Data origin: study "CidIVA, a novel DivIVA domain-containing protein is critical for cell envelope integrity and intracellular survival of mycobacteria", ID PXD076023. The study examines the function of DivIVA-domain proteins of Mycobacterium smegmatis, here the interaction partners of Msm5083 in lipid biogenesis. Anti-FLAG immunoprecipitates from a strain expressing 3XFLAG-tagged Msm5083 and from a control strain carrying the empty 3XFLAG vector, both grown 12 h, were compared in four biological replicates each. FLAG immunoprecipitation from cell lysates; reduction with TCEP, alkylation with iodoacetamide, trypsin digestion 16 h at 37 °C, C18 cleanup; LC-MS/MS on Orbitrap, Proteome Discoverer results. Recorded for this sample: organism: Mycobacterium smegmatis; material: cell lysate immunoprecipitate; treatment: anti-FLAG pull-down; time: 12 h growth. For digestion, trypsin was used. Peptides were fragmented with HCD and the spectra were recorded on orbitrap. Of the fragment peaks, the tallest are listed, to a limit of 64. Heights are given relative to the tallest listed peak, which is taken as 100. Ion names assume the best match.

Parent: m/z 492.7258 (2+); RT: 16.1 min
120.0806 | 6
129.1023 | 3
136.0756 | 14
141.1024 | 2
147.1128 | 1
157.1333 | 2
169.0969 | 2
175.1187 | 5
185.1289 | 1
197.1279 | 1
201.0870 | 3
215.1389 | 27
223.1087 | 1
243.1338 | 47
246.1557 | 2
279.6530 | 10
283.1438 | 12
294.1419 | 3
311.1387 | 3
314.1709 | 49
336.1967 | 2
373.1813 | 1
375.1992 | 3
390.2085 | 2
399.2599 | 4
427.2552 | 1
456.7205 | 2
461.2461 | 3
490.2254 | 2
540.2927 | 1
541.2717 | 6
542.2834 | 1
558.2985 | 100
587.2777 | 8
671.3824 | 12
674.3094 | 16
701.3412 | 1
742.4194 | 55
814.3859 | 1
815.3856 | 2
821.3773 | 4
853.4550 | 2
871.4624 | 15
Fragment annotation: [(674.3094, "y6"), (136.0756, "Y immonium"), (283.1438, "a2"), (587.2777, "y5"), (120.0806, "F immonium"), (175.1187, "y1"), (821.3773, "y7"), (311.1387, "b2"), (294.1419, "y5^2"), (375.1992, "y3"), (246.1557, "y2"), (490.2254, "y4")]
Possible identities:
* YFSPDEAR	0.99
Mods: none; Chemical formula: C44H61N11O15; Mass error: +2.2 ppm; Backbone bonds with an ion: 7 of 7; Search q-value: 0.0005